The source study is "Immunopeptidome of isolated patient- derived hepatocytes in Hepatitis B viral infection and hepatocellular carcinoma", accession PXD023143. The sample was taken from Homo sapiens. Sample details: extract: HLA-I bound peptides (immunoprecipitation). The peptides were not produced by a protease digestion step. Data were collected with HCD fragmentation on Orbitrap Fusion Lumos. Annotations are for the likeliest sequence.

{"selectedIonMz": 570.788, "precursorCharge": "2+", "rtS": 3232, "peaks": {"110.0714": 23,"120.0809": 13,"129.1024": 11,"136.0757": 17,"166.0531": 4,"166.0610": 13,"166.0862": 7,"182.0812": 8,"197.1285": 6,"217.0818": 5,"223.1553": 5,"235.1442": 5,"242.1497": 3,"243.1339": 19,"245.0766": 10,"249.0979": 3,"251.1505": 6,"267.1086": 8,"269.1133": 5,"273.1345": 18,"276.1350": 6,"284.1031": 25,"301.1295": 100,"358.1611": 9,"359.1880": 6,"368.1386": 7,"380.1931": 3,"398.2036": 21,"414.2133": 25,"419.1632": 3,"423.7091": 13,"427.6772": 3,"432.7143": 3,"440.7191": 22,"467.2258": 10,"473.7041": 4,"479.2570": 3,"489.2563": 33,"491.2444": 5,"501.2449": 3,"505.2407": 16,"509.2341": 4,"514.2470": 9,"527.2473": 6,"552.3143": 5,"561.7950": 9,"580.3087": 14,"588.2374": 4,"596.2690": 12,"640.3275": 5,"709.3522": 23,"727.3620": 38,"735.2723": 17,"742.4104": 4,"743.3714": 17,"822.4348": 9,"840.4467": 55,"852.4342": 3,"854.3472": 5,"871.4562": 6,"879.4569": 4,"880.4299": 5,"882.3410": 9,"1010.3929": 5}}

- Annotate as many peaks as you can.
  398.2036: y(3) +HEI | 527.2473: y(4) +E | 640.3275: y(5) +L | 727.3620: y(6) +S | 840.4467: y(7) +I | 489.2563: y(8)^2+ +H | 301.1295: b(2) +YH | 414.2133: b(3) +I | 501.2449: b(4) +S | 743.3714: b(6) +LE | 880.4299: b(7) +H | 440.7191: b(7)^2+ | 505.2407: b(8)^2+ +E | 243.1339: y(2)-18 | 380.1931: y(3)-18 | 509.2341: y(4)-18 | 709.3522: y(6)-18 | 822.4348: y(7)-18 | 273.1345: a(2) | 852.4342: a(7) | 223.1553: int. HI-28 | 249.0979: int. EH-18 | 251.1505: int. HI | 267.1086: int. EH | 467.2258: int. SLEH | 110.0714: H immonium | 136.0757: Y immonium

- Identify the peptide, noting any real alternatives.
  1. YHISLEHEI	very strong, 99%

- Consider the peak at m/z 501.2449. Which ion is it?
  The ion at m/z 501.2449 is b(4), corresponding to the first 4 residues (YHIS), charge 1+.

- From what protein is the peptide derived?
  DNA-directed RNA polymerase II subunit RPB7 (POLR2G, P62487), residues 3 to 11.

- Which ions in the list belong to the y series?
  y3, y4, y5, y6, y7 and y8.